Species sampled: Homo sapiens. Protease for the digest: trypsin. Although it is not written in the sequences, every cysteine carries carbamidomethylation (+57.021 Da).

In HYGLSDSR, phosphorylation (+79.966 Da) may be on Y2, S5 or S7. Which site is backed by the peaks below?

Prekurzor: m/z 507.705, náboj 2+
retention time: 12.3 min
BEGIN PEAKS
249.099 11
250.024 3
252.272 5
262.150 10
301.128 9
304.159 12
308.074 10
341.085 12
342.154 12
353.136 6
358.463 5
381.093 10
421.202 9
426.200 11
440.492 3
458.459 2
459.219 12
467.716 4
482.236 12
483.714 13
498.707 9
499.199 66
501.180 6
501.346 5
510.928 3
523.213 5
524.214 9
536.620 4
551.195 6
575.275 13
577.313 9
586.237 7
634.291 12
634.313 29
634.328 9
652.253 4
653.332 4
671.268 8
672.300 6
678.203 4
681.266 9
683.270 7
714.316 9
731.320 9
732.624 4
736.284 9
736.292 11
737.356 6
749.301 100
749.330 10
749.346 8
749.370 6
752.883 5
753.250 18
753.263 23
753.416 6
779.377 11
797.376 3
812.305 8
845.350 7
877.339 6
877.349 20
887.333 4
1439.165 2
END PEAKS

site: Y2 | peptide: HY[Phospho]GLSDSR. The signal assigned to b2 at 381.093, b4 at 551.195 and y6 at 634.313 is compatible with Y2 and not with S5. Localization to Y2 is in line with y2 at 262.150, y6 at 634.313 and b6 at 753.263; localization to S7 is not.

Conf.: 0.98
Peak assignments:
  262.150 y2
  634.313 y6
  877.349 y7
  381.093 b2
  551.195 b4
  753.263 b6
  498.707 precursor-H2O^2+
  499.199 precursor-NH3^2+